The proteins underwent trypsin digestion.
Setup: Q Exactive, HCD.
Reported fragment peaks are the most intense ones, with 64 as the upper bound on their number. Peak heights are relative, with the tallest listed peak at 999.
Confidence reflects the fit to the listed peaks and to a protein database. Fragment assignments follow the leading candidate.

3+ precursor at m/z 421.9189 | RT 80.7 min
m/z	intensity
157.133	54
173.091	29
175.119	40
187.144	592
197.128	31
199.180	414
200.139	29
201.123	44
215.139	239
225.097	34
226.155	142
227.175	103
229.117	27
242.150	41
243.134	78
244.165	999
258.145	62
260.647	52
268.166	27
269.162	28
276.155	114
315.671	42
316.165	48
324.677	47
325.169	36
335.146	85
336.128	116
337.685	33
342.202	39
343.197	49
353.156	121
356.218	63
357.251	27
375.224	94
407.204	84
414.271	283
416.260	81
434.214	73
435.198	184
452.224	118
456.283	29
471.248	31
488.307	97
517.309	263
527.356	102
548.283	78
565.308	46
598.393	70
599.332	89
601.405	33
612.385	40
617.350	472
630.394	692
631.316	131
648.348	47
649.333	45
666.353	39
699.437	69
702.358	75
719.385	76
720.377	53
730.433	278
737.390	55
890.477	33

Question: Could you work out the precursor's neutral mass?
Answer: The neutral mass is 1262.735 Da, from (m/z − 1.00728) × 3.

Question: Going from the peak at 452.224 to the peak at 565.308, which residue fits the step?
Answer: It works out to 113.084, which fits leucine or isoleucine (L/I) (residue mass 113.084).

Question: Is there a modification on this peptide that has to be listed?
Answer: No modifications to list.

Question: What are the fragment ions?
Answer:
244.165,y(2) +PK
357.251,y(3) +I
414.271,y(4) +G
527.356,y(5) +I
598.393,y(6) +A
699.437,y(7) +T
353.156,b(3) +QSH
452.224,b(4) +V
565.308,b(5) +L
666.353,b(6) +T
737.390,b(7) +A
226.155,y(2)-H2O
335.146,b(3)-H2O
336.128,b(3)-NH3
434.214,b(4)-H2O
435.198,b(4)-NH3
548.283,b(5)-NH3
648.348,b(6)-H2O
649.333,b(6)-NH3
324.677,b(6)-H2O²⁺
325.169,b(6)-NH3²⁺
719.385,b(7)-H2O
890.477,b(9)-NH3
242.150,int. AIG
268.166,int. GIP
343.197,int. TAIG

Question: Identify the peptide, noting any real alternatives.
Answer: QSHVLTAIGIPK 0.99

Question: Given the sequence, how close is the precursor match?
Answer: Calculated m/z: 421.9188; error: +0.2 ppm.

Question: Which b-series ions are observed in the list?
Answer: b3, b4, b5, b6 and b7.

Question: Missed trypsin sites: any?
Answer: No, none.

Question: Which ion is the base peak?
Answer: m/z: 244.165 | Ion: y(2) | Description: the last 2 residues (PK), charge 1+